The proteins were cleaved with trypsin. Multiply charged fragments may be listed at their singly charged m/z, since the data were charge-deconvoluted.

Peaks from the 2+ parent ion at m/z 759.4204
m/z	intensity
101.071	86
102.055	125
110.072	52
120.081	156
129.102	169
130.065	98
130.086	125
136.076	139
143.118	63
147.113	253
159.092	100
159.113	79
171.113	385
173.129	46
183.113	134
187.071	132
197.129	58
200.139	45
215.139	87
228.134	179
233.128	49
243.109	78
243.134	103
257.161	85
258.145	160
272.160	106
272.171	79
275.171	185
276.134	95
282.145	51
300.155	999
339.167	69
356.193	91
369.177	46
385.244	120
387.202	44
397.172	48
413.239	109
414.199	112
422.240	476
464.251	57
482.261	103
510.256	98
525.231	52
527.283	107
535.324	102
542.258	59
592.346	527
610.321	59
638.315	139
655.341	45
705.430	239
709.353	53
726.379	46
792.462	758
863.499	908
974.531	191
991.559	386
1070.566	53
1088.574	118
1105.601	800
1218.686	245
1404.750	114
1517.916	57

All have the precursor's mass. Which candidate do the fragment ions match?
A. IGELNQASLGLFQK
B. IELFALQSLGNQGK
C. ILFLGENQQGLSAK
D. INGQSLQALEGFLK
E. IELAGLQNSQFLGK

(A)
The b and y ions that match come to 18 for A, 3 for B, 2 for C, 3 for D and 4 for E.

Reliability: 0.99
Ion assignments:
147.113	y1+
275.171	y2+
422.240	y3+
535.324	y4+
592.346	y5+
705.430	y6+
792.462	y7+
863.499	y8+
991.559	y9+
1105.601	y10+
1218.686	y11+
1404.750	y13+
171.113	b2+
300.155	b3+
413.239	b4+
527.283	b5+
655.341	b6+
726.379	b7+
129.102	y1-H2O+
130.086	y1-NH3+
257.161	y2-H2O+
258.145	y2-NH3+
974.531	y9-NH3+
1088.574	y10-NH3+
282.145	b3-H2O+
510.256	b5-NH3+
638.315	b6-NH3+
709.353	b7-NH3+
143.118	a2+
272.160	a3+
385.244	a4+
187.071	internal GE
200.139	internal LN-CO
215.139	internal EL-CO
228.134	internal LN
243.109	internal NQ
243.134	internal EL
276.134	internal FQ
356.193	internal LNQ
414.199	internal GELN
101.071	immonium Q
102.055	immonium E
120.081	immonium F